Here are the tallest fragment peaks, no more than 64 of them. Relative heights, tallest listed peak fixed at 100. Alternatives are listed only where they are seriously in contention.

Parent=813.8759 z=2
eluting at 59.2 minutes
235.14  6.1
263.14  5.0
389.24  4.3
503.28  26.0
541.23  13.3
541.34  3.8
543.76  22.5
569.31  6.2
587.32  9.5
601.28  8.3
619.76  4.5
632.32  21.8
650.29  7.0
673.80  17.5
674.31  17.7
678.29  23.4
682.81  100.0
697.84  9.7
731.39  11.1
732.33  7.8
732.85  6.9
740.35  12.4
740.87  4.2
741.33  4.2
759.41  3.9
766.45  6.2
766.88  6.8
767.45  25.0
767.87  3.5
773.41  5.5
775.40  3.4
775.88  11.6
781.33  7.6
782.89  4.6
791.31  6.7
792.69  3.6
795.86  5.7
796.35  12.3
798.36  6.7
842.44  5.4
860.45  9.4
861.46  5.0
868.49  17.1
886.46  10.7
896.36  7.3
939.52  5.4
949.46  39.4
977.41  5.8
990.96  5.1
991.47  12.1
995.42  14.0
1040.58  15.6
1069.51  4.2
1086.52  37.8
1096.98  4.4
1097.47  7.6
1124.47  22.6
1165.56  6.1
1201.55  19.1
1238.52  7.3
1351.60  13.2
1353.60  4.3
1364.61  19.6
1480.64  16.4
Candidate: YVYDHMSVENLEK (prob. 99%)
Modified residues: none; Molecular formula: C72H107N17O24S; Theoretical neutral mass: 1625.7396 Da; Error: -1.4 ppm; Backbone bonds with an ion: 10 of 12
Labelled peaks: {"389.24": "y3", "503.28": "y4", "632.32": "y5", "731.39": "y6", "949.46": "y8", "1086.52": "y9", "543.76": "y9^2", "1201.55": "y10", "601.28": "y10^2", "1364.61": "y11", "682.81": "y11^2", "263.14": "b2", "541.23": "b4", "678.29": "b5", "896.36": "b7", "995.42": "b8", "1124.47": "b9", "1238.52": "b10", "619.76": "b10^2", "1351.60": "b11", "1480.64": "b12", "1069.51": "y9-NH3", "673.80": "y11-H2O^2", "977.41": "b8-H2O", "235.14": "a2", "650.29": "a5", "674.31": "y11-H2O^2 13C"}

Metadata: The peptides result from digestion with trypsin. The measurements used LTQ Orbitrap Velos as the mass spectrometer and CID for fragmentation.